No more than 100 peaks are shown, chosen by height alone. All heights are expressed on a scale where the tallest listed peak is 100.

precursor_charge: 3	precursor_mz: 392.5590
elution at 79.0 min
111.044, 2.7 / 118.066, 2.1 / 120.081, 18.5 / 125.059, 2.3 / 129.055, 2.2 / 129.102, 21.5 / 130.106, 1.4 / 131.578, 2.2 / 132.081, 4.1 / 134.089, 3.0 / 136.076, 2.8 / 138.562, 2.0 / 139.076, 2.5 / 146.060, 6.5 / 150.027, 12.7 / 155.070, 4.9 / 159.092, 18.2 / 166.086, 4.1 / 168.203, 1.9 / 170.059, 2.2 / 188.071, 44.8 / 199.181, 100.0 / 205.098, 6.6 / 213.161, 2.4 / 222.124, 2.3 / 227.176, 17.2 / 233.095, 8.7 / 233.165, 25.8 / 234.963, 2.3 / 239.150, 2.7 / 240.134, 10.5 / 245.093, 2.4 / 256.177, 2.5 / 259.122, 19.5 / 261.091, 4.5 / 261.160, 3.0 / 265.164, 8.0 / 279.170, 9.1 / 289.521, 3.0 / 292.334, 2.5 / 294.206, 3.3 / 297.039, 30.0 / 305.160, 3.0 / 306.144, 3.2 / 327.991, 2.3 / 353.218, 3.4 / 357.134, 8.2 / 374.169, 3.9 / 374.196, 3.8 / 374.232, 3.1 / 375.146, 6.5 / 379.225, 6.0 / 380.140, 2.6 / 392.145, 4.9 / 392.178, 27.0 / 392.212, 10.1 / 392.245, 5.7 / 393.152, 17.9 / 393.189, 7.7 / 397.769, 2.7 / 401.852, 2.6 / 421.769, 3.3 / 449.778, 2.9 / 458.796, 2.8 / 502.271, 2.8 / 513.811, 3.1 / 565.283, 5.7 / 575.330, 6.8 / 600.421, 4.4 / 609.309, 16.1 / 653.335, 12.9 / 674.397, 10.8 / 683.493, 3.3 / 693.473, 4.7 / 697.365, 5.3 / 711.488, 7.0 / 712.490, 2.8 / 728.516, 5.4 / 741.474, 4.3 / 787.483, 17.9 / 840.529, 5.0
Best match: MEKIVRITW, 99%
Mods: none
Chemical formula: C54H90N14O13S
Share of listed intensity explained: 13%
Bond coverage: 7 of 8
From protein: Aspartate aminotransferase, cytoplasmic (GOT1, P17174)
Position in protein: 288-296
Residues whose order the peaks leave open: M1-E2
Assigned peaks: imm(W) 159.092, y6 787.483, y5 674.397, a2 233.095, y4 575.330, y1 205.098, b6^2+ 379.225, b2 261.091, y2 306.144, y8-18^2+ 513.811, y7-17^2+ 449.778, b4 502.271

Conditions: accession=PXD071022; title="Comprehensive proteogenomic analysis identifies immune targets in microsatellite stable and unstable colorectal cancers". This sample is of Homo sapiens origin. Protease: none. The experiment used Orbitrap Ascend as its mass spectrometer.